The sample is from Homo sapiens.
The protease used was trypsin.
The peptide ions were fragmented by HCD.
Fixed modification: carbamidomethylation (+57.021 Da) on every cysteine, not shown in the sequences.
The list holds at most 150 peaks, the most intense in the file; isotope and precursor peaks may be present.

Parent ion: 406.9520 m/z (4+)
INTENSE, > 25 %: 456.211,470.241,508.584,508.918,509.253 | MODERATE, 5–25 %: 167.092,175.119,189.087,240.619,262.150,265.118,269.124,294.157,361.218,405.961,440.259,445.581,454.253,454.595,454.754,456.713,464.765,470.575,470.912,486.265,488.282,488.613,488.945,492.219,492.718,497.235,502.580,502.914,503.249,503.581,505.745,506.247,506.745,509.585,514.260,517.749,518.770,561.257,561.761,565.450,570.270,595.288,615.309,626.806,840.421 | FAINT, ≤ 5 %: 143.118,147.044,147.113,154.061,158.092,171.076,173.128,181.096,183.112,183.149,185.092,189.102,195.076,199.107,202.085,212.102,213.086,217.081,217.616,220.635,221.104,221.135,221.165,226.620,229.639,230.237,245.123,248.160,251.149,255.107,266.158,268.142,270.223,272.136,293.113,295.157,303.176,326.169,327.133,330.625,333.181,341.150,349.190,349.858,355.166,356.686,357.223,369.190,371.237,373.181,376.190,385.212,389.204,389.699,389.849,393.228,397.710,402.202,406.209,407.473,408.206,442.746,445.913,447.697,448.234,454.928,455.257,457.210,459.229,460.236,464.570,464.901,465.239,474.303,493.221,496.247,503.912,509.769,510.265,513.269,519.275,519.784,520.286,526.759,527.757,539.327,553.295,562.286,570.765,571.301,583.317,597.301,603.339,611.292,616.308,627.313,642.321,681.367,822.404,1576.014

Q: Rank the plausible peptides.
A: TDRLEVCREYQR (very strong, 99%)

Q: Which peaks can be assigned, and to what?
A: 175.119 is y1, 303.176 is y2, 595.288 is y4, 376.190 is y5++, 456.211 is y6++, 505.745 is y7++, 570.270 is y8++, 626.806 is y9++, 470.241 is y10+++, 508.584 is y11+++, 217.081 is b2, 373.181 is b3, 486.265 is b4, 615.309 is b5, 158.092 is y1-NH3, 447.697 is y6-NH3++, 497.235 is y7-NH3++, 561.257 is y8-H2O++, 355.166 is b3-H2O, 597.301 is b5-H2O, 189.087 is a2, 265.118 is int. EY-CO, 272.136 is int. DR, 293.113 is int. EY, 514.260 is int. DRLE, 456.713 is y6++ iso1, 470.575 is y10+++ iso1, 470.912 is y10+++ iso2, 506.247 is y7++ iso1, 506.745 is y7++ iso2, 508.918 is y11+++ iso1, 509.253 is y11+++ iso2, 509.585 is y11+++ iso3, 561.761 is y8-H2O++ iso1, 616.308 is b5 iso1, 627.313 is y9++ iso1

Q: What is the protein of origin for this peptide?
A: Muscleblind-like protein 1 (MBNL1, Q9NR56), residues 179 to 190.

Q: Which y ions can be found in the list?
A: y1, y2, y4, y5, y6, y7, y8, y9, y10 and y11.

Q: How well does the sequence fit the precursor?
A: Calc. m/z 406.9520, error +0.1 ppm.